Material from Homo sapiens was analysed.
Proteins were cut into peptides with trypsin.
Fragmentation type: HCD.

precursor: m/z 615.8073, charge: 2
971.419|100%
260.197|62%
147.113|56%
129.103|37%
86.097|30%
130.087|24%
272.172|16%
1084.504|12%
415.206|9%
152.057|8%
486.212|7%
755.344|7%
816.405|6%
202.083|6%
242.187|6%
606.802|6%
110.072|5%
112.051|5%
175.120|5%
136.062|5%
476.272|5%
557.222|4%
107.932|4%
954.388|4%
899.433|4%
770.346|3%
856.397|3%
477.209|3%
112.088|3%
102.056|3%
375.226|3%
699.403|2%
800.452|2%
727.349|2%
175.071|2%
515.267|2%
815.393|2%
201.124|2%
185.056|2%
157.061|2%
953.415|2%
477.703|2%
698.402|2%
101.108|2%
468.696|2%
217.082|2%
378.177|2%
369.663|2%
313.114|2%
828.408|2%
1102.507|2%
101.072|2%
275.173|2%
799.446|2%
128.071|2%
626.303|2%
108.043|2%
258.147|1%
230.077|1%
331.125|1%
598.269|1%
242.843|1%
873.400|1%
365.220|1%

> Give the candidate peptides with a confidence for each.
{"SNGRPNETDIK": "secure, 99%"}

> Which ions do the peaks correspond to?
971.419 = b9; 260.197 = y2; 147.113 = y1; 129.103 = y1-H2O; 86.097 = imm L/I; 130.087 = y1-NH3; 1084.504 = b10; 415.206 = b4; 486.212 = b9 2+; 755.344 = b7; 816.405 = y7; 202.083 = b2; 242.187 = y2-H2O; 606.802 = precursor-H2O 2+; 476.272 = y4; 557.222 = int PNETD; 954.388 = b9-NH3; 856.397 = b8; 477.209 = b9-H2O 2+; 112.088 = imm R-NH3; 102.056 = imm E; 375.226 = y3; 727.349 = a7; 515.267 = y9 2+; 185.056 = b2-NH3; 953.415 = b9-H2O; 477.703 = b9-NH3 2+; 101.108 = imm K; 217.082 = int TD; 378.177 = b7 2+; 369.663 = b7-NH3 2+; 626.303 = b6

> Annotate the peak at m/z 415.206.
The ion b4 gives the peak at m/z 415.206; it corresponds to the first 4 residues (SNGR), charge 1+.

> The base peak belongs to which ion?
Identity of m/z 971.419: b9 - the first 9 residues (SNGRPNETD), charge 1+.

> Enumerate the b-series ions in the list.
b2, b4, b6, b7, b8, b9 and b10.

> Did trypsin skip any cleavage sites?
Zero.